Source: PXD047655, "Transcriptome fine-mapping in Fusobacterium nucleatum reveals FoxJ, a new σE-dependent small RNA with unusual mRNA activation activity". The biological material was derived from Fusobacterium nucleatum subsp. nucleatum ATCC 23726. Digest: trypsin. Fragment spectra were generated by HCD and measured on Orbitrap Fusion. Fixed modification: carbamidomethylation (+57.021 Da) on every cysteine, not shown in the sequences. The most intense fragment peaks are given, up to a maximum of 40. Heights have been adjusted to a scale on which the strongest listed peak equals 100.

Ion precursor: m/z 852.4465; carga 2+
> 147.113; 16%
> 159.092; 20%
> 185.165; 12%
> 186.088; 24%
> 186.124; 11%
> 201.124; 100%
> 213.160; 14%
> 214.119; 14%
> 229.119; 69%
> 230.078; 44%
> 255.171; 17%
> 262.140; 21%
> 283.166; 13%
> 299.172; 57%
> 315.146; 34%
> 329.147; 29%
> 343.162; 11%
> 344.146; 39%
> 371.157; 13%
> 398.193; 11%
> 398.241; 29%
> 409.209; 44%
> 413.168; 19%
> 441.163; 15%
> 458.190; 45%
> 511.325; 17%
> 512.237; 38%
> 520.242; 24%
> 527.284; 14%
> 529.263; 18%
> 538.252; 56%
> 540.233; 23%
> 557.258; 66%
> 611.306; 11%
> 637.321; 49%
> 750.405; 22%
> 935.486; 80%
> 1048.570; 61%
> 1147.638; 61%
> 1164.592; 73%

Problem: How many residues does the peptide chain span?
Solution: Residues: 15.

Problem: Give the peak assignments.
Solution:
147.113  y1+
262.140  y2+
409.209  y3+
538.252  y4+
637.321  y5+
750.405  y6+
935.486  y8+
1048.570  y9+
1147.638  y10+
229.119  b2+
344.146  b3+
458.190  b4+
557.258  b5+
520.242  y4-H2O+
441.163  b4-NH3+
540.233  b5-NH3+
201.124  a2+
529.263  a5+
185.165  VI-CO internal
186.088  GQ internal
186.124  NV-CO internal
213.160  VI internal
214.119  NV internal
230.078  DN internal
299.172  IGQ internal
329.147  DNV internal
343.162  LDN internal
398.241  VIGQ internal

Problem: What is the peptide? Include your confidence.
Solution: DLDNVVIGQIVEFDK [0.99]

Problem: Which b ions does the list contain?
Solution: b2, b3, b4 and b5.